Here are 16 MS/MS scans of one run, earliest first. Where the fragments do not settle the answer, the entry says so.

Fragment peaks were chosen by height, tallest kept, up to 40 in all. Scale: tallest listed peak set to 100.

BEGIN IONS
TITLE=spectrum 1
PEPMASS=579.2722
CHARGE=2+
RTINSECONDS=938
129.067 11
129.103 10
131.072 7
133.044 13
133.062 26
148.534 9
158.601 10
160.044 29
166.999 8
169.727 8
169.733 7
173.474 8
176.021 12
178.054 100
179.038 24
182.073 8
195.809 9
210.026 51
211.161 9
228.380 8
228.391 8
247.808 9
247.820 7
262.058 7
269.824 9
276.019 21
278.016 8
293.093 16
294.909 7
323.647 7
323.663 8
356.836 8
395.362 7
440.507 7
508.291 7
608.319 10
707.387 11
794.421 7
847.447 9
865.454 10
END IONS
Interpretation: AGASAIHVSAC[Carbamidomethyl]N
ID confidence: 99%
Competing matches: none
Error: +0.3 ppm
What each peak is: 129.067 = b2, 133.044 = imm. C(cam), 133.062 = y1, 293.093 = y2, 608.319 = b7, 707.387 = b8, 794.421 = b9, 847.447 = b10-18, 865.454 = b10

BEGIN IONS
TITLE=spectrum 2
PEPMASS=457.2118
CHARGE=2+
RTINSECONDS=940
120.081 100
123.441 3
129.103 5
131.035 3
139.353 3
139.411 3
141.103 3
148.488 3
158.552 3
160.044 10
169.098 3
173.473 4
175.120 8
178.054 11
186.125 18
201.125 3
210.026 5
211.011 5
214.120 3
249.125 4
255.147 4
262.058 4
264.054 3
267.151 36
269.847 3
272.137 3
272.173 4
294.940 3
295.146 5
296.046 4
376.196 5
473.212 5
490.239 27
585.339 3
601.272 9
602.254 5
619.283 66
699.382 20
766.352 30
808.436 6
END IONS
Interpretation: FFENSNR
ID confidence: 99%
Competing matches: none
Error: +0.1 ppm
What each peak is: 120.081 = imm. F, 175.120 = y1, 267.151 = a2, 272.137 = y2-17, 295.146 = b2, 376.196 = y3, 473.212 = y4-17, 490.239 = y4, 601.272 = y5-18, 602.254 = y5-17, 619.283 = y5, 766.352 = y6

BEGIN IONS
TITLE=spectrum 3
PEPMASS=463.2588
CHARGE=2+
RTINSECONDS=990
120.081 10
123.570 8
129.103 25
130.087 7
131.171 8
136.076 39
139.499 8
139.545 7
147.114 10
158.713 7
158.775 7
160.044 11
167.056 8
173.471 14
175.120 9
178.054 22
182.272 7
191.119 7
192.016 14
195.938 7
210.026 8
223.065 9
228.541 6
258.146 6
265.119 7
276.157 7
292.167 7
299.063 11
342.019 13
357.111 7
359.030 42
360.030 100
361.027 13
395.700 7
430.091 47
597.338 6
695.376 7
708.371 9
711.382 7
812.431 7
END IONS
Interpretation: LTNHALEK
ID confidence: 90%
Competing matches: none
Error: +0.2 ppm
What each peak is: 129.103 = y1-18, 130.087 = y1-17, 147.114 = y1, 258.146 = y2-18, 276.157 = y2, 597.338 = y5, 711.382 = y6, 812.431 = y7

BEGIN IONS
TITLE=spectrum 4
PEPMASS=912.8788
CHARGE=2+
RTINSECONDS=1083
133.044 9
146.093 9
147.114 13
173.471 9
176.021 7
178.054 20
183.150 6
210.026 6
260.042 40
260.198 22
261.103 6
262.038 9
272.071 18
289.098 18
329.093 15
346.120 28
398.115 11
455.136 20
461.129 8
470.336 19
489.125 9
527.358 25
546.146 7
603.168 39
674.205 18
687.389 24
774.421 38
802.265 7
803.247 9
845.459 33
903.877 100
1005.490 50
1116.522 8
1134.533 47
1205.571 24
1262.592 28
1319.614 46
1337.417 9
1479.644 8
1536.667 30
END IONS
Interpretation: QC[Carbamidomethyl]GC[Carbamidomethyl]GGAEC[Carbamidomethyl]ASC[Carbamidomethyl]GPILK
ID confidence: 99%
Competing matches: none
Error: +0.4 ppm
What each peak is: 133.044 = imm. C(cam), 147.114 = y1, 260.198 = y2, 261.103 = a2, 272.071 = b2-17, 289.098 = b2, 329.093 = b3-17, 346.120 = b3, 470.336 = y4, 489.125 = b4-17, 527.358 = y5, 546.146 = b5-17, 603.168 = b6-17, 674.205 = b7-17, 687.389 = y6, 774.421 = y7, 802.265 = b8-18, 803.247 = b8-17, 845.459 = y8, 903.877 = parent-18(2+), 1005.490 = y9, 1116.522 = y10-18, 1134.533 = y10, 1205.571 = y11, 1262.592 = y12, 1319.614 = y13, 1337.417 = b13-18, 1479.644 = y14, 1536.667 = y15

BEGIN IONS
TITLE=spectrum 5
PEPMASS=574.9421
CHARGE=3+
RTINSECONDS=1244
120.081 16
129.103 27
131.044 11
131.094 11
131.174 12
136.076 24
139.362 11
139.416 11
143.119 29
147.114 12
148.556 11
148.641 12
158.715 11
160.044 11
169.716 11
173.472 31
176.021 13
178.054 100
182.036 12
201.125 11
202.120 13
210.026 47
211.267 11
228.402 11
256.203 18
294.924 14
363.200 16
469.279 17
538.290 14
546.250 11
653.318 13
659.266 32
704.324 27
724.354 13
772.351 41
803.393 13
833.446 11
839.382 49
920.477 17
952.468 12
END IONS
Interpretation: [Carbamidomethyl]-IIQGYQC[Carbamidomethyl]VEPDSTR
ID confidence: 40%
Competing matches: none of these, probability 60%
What each peak is: 136.076 = imm. Y, 143.119 = a1, 256.203 = a2, 363.200 = y3, 469.279 = b4, 546.250 = y9(2+), 704.324 = y6, 803.393 = y7

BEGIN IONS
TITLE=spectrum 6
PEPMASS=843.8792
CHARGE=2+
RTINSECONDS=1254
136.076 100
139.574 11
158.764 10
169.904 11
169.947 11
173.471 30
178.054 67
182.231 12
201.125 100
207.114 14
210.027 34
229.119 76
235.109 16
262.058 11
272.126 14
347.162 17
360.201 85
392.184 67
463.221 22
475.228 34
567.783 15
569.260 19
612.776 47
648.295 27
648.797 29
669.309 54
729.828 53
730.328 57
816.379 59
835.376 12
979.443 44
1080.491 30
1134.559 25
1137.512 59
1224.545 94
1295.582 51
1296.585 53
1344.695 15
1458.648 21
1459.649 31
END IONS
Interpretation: DIYASGTYFH[Carbamidomethyl]DGGAR
ID confidence: 75%
Competing matches: none of these, probability 25%
What each peak is: 136.076 = imm. Y, 201.125 = a2, 207.114 = internal-YA-28, 229.119 = b2, 235.109 = internal-YA, 360.201 = y4, 392.184 = b3, 463.221 = b4, 475.228 = y5, 569.260 = y10(2+), 612.776 = y11(2+), 648.295 = y12(2+), 648.797 = y12(2+) 13C, 669.309 = y6, 729.828 = y13(2+), 730.328 = y13(2+) 13C, 816.379 = y7, 835.376 = parent-17(2+), 979.443 = y8, 1080.491 = y9, 1137.512 = y10, 1224.545 = y11, 1295.582 = y12, 1296.585 = y12 13C, 1458.648 = y13, 1459.649 = y13 13C

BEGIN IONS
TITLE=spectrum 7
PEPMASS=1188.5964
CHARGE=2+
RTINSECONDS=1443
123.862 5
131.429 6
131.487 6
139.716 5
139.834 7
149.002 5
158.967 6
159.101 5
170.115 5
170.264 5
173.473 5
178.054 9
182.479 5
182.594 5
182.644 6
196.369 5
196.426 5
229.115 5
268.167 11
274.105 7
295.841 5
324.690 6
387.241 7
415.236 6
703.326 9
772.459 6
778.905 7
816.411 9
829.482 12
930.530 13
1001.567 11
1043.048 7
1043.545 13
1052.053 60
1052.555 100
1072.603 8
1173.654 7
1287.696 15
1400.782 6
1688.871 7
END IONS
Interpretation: [Carbamidomethyl]-SEPGLFC[Carbamidomethyl]QINTAATGPAETVKK
ID confidence: 35%
Competing matches: none of these, probability 65%
What each peak is: 268.167 = internal-PGL, 274.105 = b2, 415.236 = internal-PGLF, 703.326 = internal-PGLFC[Carbamidomethyl]Q, 772.459 = y7, 829.482 = y8, 930.530 = y9, 1001.567 = y10, 1043.048 = y20-18(2+), 1043.545 = y20-17(2+), 1052.053 = y20(2+), 1052.555 = y20(2+) 13C, 1072.603 = y11, 1173.654 = y12, 1287.696 = y13, 1400.782 = y14, 1688.871 = y16

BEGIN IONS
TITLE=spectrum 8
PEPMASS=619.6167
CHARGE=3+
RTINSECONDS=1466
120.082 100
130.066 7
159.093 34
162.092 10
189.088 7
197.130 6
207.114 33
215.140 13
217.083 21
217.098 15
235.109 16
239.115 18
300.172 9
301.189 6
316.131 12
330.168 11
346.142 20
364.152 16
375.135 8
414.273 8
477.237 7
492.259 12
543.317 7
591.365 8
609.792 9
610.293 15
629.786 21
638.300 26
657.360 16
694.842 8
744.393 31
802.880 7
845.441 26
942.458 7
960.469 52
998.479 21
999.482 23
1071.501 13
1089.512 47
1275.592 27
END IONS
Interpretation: SEVSALEVHHC[Carbamidomethyl]DKC[Carbamidomethyl]GK via the M+1 peak
ID confidence: 30%
Competing matches: none of these, probability 70%
What each peak is: 189.088 = a2, 217.083 = b2, 492.259 = y4, 1071.501 = b10-18, 1089.512 = b10

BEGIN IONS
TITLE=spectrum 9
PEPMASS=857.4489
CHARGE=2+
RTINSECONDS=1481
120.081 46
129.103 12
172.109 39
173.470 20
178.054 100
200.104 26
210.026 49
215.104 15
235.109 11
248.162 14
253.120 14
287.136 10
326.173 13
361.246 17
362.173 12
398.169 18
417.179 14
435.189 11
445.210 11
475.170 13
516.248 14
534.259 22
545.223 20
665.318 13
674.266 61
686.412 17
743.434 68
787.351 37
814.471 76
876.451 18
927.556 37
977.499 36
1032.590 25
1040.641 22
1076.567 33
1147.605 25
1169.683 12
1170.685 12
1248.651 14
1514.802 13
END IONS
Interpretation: [Carbamidomethyl]-AASEEELIAGPEVITK
ID confidence: 70%
Competing matches: none of these, probability 30%
What each peak is: 129.103 = y1-18, 172.109 = a2, 200.104 = b2, 248.162 = y2, 287.136 = b3, 326.173 = internal-PEV, 361.246 = y3, 398.169 = b4-18, 475.170 = internal-SEEE, 545.223 = b5, 674.266 = b6, 686.412 = y6, 743.434 = y7, 787.351 = b7, 814.471 = y8, 927.556 = y9, 1040.641 = y10, 1169.683 = y11, 1170.685 = y11 13C, 1514.802 = y14

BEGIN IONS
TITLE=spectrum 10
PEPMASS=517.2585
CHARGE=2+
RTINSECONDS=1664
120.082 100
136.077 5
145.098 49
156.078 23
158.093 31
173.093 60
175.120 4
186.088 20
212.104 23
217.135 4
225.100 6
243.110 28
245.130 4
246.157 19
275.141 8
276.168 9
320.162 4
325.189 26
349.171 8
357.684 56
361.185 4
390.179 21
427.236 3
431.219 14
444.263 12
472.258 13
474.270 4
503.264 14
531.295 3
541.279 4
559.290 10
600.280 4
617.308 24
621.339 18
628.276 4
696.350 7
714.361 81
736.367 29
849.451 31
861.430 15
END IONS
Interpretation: TAFPNLFSH
ID confidence: 99%
Competing matches: none
Error: -0.4 ppm
What each peak is: 120.082 = imm. F, 145.098 = a2, 156.078 = y1, 173.093 = b2, 212.104 = internal-PN, 217.135 = internal-FP-28, 225.100 = y2-18, 243.110 = y2, 245.130 = internal-FP, 320.162 = b3, 325.189 = internal-PNL, 349.171 = y6-17(2+), 357.684 = y6(2+), 390.179 = y3, 431.219 = y7(2+), 472.258 = internal-FPNL, 503.264 = y4, 559.290 = internal-PNLFS, 600.280 = y5-17, 617.308 = y5, 696.350 = y6-18, 714.361 = y6, 861.430 = y7

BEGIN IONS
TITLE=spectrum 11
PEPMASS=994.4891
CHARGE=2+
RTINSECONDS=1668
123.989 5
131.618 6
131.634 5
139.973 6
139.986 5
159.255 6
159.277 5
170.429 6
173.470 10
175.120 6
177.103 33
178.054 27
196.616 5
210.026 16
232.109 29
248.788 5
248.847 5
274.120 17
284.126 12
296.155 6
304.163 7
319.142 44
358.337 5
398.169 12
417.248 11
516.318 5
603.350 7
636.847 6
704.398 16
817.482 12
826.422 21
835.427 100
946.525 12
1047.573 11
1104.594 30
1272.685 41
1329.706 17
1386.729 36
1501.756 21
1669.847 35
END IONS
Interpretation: [Carbamidomethyl]-FNPADGGPAGTEITSVIER
ID confidence: 60%
Competing matches: none of these, probability 40%
What each peak is: 175.120 = y1, 177.103 = a1, 284.126 = internal-PAD, 304.163 = y2, 319.142 = b2, 398.169 = internal-NPAD, 417.248 = y3, 516.318 = y4, 603.350 = y5, 636.847 = y12(2+), 704.398 = y6, 817.482 = y7, 826.422 = y17-18(2+), 835.427 = y17(2+), 946.525 = y8, 1047.573 = y9, 1104.594 = y10, 1272.685 = y12, 1329.706 = y13, 1386.729 = y14, 1501.756 = y15, 1669.847 = y17

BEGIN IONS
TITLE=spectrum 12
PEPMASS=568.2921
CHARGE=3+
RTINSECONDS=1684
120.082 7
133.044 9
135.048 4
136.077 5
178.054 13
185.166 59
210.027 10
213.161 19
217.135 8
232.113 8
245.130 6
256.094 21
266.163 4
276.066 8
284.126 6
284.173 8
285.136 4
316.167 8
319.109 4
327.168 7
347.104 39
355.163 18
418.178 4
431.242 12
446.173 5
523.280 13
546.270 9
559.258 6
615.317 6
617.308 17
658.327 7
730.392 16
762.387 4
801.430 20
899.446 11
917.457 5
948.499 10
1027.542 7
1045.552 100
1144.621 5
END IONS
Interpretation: LVADC[Carbamidomethyl]VPFALADFHK
ID confidence: 99%
Competing matches: none
Error: -0.2 ppm
What each peak is: 120.082 = imm. F, 133.044 = imm. C(cam), 185.166 = a2, 213.161 = b2, 217.135 = internal-PF-28, 245.130 = internal-PF, 266.163 = y2-18, 276.066 = internal-DC[Carbamidomethyl], 284.173 = y2, 285.136 = internal-FH, 316.167 = internal-PFA, 347.104 = internal-ADC[Carbamidomethyl], 431.242 = y3, 446.173 = internal-VADC[Carbamidomethyl], 523.280 = y9(2+), 546.270 = y4, 559.258 = b5, 615.317 = internal-PFALAD, 617.308 = y5, 658.327 = b6, 730.392 = y6, 801.430 = y7, 948.499 = y8, 1027.542 = y9-18, 1045.552 = y9, 1144.621 = y10

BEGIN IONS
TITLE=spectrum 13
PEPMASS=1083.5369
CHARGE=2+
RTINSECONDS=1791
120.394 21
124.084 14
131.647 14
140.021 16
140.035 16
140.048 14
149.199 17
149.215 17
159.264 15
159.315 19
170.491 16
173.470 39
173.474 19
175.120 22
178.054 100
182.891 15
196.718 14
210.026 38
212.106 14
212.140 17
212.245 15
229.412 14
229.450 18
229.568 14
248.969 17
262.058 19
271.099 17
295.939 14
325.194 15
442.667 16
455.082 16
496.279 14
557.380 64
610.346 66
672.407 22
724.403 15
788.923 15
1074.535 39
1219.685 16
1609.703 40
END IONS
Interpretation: not identified

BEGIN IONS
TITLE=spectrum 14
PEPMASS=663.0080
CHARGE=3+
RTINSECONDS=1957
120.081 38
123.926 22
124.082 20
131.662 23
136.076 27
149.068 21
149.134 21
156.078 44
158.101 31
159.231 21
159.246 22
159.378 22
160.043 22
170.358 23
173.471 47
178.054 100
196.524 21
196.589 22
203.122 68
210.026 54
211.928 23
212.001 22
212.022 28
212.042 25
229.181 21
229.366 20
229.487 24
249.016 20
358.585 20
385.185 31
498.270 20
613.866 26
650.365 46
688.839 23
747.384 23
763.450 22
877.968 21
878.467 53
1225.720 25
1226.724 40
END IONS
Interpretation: AAIKEHLFGYMDLLTQH
ID confidence: 90%
Competing matches: none
Error: -0.6 ppm
What each peak is: 120.081 = imm. F, 136.076 = imm. Y, 156.078 = y1, 385.185 = y3, 498.270 = y4, 650.365 = b6, 688.839 = b12(2+), 763.450 = b7

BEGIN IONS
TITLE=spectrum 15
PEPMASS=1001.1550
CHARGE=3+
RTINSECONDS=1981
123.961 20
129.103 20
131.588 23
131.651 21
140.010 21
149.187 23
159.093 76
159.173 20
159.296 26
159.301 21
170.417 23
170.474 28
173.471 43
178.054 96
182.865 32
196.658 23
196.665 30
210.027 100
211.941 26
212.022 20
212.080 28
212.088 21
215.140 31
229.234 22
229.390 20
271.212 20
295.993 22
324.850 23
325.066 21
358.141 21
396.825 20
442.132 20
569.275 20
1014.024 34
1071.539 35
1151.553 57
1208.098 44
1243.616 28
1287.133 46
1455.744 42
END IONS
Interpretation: ELWSALC[Carbamidomethyl]N[Deamidated]GESGIKPITSFDTTAFEVK
ID confidence: 90%
Competing matches: none
Error: +0.2 ppm
What each peak is: 129.103 = y1-18, 159.093 = imm. W, 215.140 = a2, 569.275 = b5-18, 1014.024 = y19(2+), 1071.539 = y20(2+), 1151.553 = y21(2+), 1208.098 = y22(2+), 1243.616 = y23(2+), 1287.133 = y24(2+), 1455.744 = y13

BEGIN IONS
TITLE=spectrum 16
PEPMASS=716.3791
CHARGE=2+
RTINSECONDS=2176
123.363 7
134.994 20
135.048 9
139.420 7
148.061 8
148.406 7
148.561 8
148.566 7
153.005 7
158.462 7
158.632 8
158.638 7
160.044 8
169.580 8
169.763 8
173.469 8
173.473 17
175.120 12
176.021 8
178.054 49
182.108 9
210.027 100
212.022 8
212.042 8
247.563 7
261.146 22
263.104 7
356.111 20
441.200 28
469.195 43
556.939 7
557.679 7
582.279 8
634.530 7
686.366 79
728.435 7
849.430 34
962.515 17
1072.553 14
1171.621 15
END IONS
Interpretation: FDLWKDPLGVLE
ID confidence: 70%
Competing matches: none of these, probability 30%
What each peak is: 148.061 = y1, 261.146 = y2, 263.104 = b2, 1072.553 = b9, 1171.621 = b10

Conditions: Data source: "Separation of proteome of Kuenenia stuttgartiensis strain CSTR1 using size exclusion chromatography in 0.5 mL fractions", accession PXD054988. Material from Candidatus Kuenenia stuttgartensis was analysed. Cell extract of the anammox bacterium Kuenenia stuttgartiensis strain CSTR1 was separated by size exclusion chromatography into 0.5 mL fractions. Each fraction and the crude extract were analysed by shotgun proteomics to map protein elution profiles. The sample: run type: fraction series; strain: CSTR1; material: cell extract; extract: size exclusion fraction F18 (0.5 mL); fraction: F18. Protease for the digest: trypsin. The instrument in this experiment was Orbitrap Fusion; ions were fragmented by HCD.